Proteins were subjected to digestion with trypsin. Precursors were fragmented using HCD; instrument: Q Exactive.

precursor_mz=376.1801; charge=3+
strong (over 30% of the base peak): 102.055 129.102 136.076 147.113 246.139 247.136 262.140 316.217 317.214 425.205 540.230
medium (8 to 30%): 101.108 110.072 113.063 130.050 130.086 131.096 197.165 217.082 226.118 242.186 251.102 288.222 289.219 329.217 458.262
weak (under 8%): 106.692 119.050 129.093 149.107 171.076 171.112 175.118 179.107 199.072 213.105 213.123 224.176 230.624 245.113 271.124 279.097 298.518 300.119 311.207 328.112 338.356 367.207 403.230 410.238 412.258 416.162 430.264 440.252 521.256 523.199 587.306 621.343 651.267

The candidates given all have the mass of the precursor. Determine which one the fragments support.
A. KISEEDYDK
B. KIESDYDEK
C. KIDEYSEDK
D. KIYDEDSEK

A

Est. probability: 99%
Peak annotations: y1 +K = 147.11; y2 +D = 262.14; y3 +Y = 425.21; y3^2 = 213.11; y4 +D = 540.23; b2 +KI = 242.19; b3 +S = 329.22; b4 +E = 458.26; b5 +E = 587.31; y1-H2O = 129.10; y1-NH3 = 130.09; y2-NH3 = 245.11; y4-NH3 = 523.20; y5-H2O = 651.27; b2-H2O = 224.18; b3-H2O = 311.21; b4-H2O = 440.25; a1 = 101.11; a4 = 430.26; E immonium = 102.06; Y immonium = 136.08